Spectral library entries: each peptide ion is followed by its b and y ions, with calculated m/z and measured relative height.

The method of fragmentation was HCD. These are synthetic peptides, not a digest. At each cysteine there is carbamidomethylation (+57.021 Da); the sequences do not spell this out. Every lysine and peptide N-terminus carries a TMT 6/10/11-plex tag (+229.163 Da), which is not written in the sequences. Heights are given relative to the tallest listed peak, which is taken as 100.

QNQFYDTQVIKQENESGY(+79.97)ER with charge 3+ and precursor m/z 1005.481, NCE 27
175.119	19	y1
304.162	4	y2
358.229	13	b1
472.272	6	b2
600.330	7	b3
604.213	5	y4
691.245	22	y5
774.848	16	y10++
831.390	16	y11++
880.924	6	y12++
910.462	6	b5
912.506	32	b11++
934.330	15	y7
944.954	5	y13++
976.536	16	b12++
995.478	100	y14++
1025.489	42	b6
1041.057	28	b13++
1098.078	9	b14++
1134.523	5	y16++
1162.600	20	b15++
1191.431	5	y9
1208.057	10	y17++
1254.595	6	b8
1329.108	12	y19++
1353.664	6	b9
1420.663	13	b19++

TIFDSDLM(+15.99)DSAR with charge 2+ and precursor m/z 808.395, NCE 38
175.119	44	y1
246.156	12	y2
331.218	58	b1
333.188	100	y3
444.302	34	b2
448.215	12	y4
591.370	14	b3
706.397	45	b4
708.334	5	y6
793.429	6	b5
908.456	58	b6
910.393	3	y8
1021.540	11	b7

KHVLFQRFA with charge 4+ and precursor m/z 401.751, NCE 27
242.167	7	b2+++
275.190	5	b3+++
294.218	4	b1++
312.885	3	b4+++
334.679	3	y5++
362.747	100	b2++
393.224	4	y3
412.281	79	b3++
456.627	2	b7+++
468.823	17	b4++
521.283	17	y4
542.358	2	b5++
587.428	1	b1
668.352	39	y5
781.436	6	y6

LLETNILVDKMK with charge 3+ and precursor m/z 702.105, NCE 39
343.254	48	b1
376.276	32	y1
432.791	100	y3++
456.338	20	b2
490.304	12	y4++
507.316	16	y2
539.838	16	y5++
585.381	28	b3
596.380	12	y6++
652.922	8	y7++
686.429	12	b4
709.944	8	y8++
760.468	12	y9++
799.500	8	b10++
800.472	32	b5
824.989	8	y10++
864.574	12	y3
881.531	16	y11++
913.556	16	b6
979.601	12	y4
1026.640	8	b7
1078.669	12	y5
1191.754	8	y6
1240.735	8	b9

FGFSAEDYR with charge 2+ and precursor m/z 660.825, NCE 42
175.119	26	y1
338.182	100	y2
377.239	9	b1
434.260	9	b2
453.209	3	y3
581.328	7	b3
653.289	1	y5
668.361	8	b4
739.398	5	b5
868.440	3	b6
944.411	2	y8
983.467	8	b7

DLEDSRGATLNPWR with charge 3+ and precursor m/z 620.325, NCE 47
175.119	100	y1
229.629	2	y3++
343.193	2	y5++
345.197	85	b1
361.198	7	y2
473.246	14	b6++
501.756	1	b7++
535.796	1	y9++
537.275	5	b8++
572.294	13	y4
579.312	23	y10++
587.324	35	b3
587.799	12	b9++
644.341	5	b10++
685.378	9	y5
701.362	20	b11++
702.351	56	b4
757.889	2	y13++
786.426	7	y6
789.383	5	b5
857.463	4	y7
914.484	17	y8

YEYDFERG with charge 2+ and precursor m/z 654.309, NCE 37
232.140	22	y2
361.183	5	y3
393.234	16	b1
508.251	73	y4
522.276	32	b2
616.793	3	b7++
623.278	6	y5
685.339	14	b3
786.342	20	y6
800.366	100	b4
915.384	11	y7
947.435	14	b5
1076.477	9	b6